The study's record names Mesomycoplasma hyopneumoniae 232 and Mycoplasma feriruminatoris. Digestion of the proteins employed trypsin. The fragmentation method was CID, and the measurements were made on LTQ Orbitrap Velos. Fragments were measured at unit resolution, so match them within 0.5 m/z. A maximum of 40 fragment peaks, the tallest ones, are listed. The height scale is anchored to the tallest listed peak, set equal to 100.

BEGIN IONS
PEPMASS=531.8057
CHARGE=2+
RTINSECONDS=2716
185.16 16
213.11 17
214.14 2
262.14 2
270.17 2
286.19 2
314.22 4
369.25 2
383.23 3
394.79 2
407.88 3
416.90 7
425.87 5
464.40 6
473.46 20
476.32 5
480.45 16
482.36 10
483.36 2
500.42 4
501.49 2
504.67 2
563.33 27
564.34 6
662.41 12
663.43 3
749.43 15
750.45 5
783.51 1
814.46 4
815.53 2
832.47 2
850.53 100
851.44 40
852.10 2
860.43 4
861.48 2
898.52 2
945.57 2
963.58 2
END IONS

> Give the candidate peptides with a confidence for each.
VITSVSTLDK
Assignment confidence: high
Other possibilities: -

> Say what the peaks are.
m/z 262.14: y2 +DK
m/z 476.32: y4 +TL
m/z 563.33: y5 +S
m/z 662.41: y6 +V
m/z 749.43: y7 +S
m/z 850.53: y8 +T
m/z 425.87: y8 2+
m/z 213.11: b2 +VI
m/z 314.22: b3 +T
m/z 500.42: b5 +SV
m/z 832.47: y8-H2O
m/z 416.90: y8-H2O 2+
m/z 945.57: y9-H2O
m/z 473.46: y9-H2O 2+
m/z 383.23: b4-H2O
m/z 783.51: b8-H2O
m/z 898.52: b9-H2O
m/z 185.16: a2
m/z 482.36: b5-H2O or y9 2+
m/z 501.49: b5 13C
m/z 564.34: y5 13C
m/z 663.43: y6 13C
m/z 750.45: y7 13C
m/z 851.44: y8 13C

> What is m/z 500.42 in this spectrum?
Peak at m/z 500.42, assigned b5: the first 5 residues (VITSV), charge 1+.

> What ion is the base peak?
m/z: 850.53 | Ion: y8 | Description: the last 8 residues (TSVSTLDK), charge 1+

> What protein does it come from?
Large ribosomal subunit protein uL18 (rplR, Q601J8, Mesomycoplasma hyopneumoniae), residues 53 to 62.

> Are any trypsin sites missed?
Count: 0.